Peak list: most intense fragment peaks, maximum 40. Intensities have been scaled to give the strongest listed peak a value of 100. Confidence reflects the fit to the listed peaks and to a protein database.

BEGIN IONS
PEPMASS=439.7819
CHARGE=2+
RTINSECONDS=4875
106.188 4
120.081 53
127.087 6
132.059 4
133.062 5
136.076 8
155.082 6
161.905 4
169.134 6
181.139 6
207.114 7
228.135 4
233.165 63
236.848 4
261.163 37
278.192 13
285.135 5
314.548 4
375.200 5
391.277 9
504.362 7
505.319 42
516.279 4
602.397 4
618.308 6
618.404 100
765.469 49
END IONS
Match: IFINLPR(+6) (confident)
Elemental formula: C36[13C]6H69N11O9
Intensity explained: 81%
Bonds covered: 6 of 6
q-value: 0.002
From protein: Thioredoxin-like protein 1 (TXNL1, O43396)
Residues: 196-202
Protein's organism: Homo sapiens
Observed mass: 877.549 Da
Residues whose order the peaks leave open: none
Peak assignments: {"y1": 181.14, "y2": 278.19, "y3": 391.28, "y4": 505.32, "y5": 618.40, "y6": 765.47, "b2": 261.16, "a2": 233.17, "internal-IN": 228.14, "Imm-F": 120.08}

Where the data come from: In terms of species, the sample is from Homo sapiens. Sample conditions: strain: MKN-45; material: cells; health: stomach cancer; fraction: fraction 7. Protease for the digest: trypsin. Acquisition details: instrument Q Exactive, fragmentation HCD.